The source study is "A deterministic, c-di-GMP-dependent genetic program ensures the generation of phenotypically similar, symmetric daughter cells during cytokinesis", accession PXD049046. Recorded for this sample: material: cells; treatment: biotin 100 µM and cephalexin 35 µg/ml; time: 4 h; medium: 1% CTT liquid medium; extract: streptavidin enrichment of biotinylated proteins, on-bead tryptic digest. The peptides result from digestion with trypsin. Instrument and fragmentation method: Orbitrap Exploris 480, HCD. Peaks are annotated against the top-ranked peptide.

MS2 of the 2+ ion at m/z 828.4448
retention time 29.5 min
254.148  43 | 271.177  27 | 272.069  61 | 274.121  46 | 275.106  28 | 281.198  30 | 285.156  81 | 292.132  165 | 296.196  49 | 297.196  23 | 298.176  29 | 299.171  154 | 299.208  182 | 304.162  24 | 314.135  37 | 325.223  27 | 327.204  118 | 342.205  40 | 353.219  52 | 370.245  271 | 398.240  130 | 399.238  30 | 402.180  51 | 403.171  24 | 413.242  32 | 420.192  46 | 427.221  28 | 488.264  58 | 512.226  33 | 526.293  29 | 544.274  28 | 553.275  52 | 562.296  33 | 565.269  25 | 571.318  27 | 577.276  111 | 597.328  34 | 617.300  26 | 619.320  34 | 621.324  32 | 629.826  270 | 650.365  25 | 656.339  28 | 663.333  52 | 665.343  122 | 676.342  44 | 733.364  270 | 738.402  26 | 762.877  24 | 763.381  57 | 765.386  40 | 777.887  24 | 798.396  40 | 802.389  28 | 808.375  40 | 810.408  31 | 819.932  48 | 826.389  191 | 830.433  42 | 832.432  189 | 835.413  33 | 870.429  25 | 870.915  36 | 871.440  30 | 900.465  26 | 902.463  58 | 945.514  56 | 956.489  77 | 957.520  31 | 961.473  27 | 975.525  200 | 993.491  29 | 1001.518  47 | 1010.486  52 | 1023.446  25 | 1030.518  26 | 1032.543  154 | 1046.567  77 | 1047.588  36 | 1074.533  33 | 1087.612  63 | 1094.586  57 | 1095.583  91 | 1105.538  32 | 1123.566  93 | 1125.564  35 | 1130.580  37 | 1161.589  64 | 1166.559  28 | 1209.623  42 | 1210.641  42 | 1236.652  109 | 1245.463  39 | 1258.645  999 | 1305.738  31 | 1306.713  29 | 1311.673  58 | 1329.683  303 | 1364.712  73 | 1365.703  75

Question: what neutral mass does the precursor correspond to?
Take the m/z, subtract 1.00728, multiply what remains by 2, and you get 1654.875 Da.

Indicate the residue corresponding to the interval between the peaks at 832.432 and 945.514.
Peak-to-peak difference 113.082; matches leucine or isoleucine (L/I), residue mass 113.084.

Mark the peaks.
274.121 int C(cam)L, 299.208 a4, 304.162 y2, 314.135 int PES, 327.204 b4, 370.245 a5, 398.240 b5, 399.238 y3-H2O, 427.221 int PESL, 577.276 y4, 629.826 y11²⁺, 656.339 y12-H2O²⁺, 665.343 y12²⁺, 676.342 y5, 733.364 y6, 819.932 prec-NH3²⁺, 832.432 y7, 945.514 y8, 1032.543 y9, 1161.589 y10, 1258.645 y11, 1311.673 y12-H2O, 1329.683 y12

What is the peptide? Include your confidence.
#1 GLGVAPESLVGVC(cam)LER (near certain)